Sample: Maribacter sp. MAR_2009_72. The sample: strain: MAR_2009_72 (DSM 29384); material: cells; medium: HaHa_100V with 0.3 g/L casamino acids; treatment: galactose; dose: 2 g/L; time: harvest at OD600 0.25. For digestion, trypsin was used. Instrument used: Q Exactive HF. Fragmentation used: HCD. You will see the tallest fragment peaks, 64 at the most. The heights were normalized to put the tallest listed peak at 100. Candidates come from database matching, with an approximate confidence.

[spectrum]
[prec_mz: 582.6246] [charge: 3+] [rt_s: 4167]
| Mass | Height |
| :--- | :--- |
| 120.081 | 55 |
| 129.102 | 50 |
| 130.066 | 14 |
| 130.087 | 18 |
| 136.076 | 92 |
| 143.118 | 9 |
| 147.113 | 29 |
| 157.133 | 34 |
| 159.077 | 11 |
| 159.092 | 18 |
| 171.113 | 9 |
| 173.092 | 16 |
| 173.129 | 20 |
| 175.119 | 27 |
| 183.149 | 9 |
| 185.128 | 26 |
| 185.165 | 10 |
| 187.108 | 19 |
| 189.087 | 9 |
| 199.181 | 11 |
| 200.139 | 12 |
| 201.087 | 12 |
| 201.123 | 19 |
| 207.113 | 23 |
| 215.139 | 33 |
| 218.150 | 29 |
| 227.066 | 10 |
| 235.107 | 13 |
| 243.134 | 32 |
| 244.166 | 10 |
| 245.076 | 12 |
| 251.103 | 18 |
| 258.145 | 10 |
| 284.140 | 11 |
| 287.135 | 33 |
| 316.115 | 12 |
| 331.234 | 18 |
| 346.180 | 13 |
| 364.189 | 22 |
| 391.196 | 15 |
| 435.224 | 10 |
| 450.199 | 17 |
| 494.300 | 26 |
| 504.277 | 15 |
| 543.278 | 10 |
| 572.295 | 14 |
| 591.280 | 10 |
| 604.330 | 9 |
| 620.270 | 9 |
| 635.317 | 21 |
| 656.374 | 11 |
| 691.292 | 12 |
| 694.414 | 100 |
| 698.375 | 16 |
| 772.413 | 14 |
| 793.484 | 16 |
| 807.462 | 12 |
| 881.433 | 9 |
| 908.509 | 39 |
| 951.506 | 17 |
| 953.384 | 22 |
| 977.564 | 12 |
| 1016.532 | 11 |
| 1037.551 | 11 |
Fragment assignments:
mz,ion
129.102,y(1)-H2O
130.087,y(1)-NH3
136.076,Imm-Y
147.113,y(1)
159.077,b(2)
200.139,y(2)-H2O
201.123,y(2)-NH3
218.150,y(2)
287.135,b(3)
316.115,AED internal
331.234,y(3)
364.189,LSY internal
435.224,SYLA internal
450.199,b(4)
494.300,y(4)
620.270,b(6)-H2O
694.414,y(6)
793.484,y(7)
908.509,y(8)
953.384,b(9)
1037.551,y(9)
Proposed peptide: TGQYSTAEDVLSYLAK
Certainty: almost certain, 99%
Next best: none
Modifications: none
Precursor mass error: +0.0 ppm
Matched intensity: 46%
Cleavages seen: 11 of 15
Measured neutral mass: 1744.852 Da
Stretches of unproven order: T1-G2, S5-A7, L11-S12